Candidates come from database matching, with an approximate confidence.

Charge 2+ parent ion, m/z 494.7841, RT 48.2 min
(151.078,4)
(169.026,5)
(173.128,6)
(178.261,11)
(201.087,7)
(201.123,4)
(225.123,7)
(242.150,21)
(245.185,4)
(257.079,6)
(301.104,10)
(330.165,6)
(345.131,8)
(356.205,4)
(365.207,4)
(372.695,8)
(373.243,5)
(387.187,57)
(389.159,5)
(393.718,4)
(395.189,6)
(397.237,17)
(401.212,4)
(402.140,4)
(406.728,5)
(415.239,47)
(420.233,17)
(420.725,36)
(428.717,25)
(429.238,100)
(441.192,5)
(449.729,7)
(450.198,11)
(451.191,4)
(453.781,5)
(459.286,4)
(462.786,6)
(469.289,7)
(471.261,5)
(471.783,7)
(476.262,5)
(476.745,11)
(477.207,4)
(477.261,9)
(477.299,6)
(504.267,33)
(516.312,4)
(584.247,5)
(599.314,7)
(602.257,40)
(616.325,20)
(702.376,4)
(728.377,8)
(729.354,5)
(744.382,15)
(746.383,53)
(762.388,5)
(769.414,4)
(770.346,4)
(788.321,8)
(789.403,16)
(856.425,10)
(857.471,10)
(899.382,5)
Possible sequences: {"AQRLM[+15.9949]QLI": 0.99}
PTMs: oxidation on M5 | Molecular formula: C42H77N13O12S | Error: +0.1 ppm | Bond coverage: 5 of 7 | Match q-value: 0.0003 | Neutral mass: 987.554 Da
Identified fragments:
y2 245.185
b3 356.205
b6²⁺ 372.695
y3 373.243
b7-H2O²⁺ 420.233
b7-NH3²⁺ 420.725
b7²⁺ 429.238
precursor-CH4SO²⁺ 462.786
b4 469.289
b5 616.325
b6 744.382
b7 857.471

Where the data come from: The sample originates from Homo sapiens. Sample conditions: material: brain tumor tissue; clinical group: medulloblastoma; extract: HLA class I immunoprecipitation (W6/32). Undigested sample; no protease applied. Instrument: Orbitrap Fusion Lumos, CID.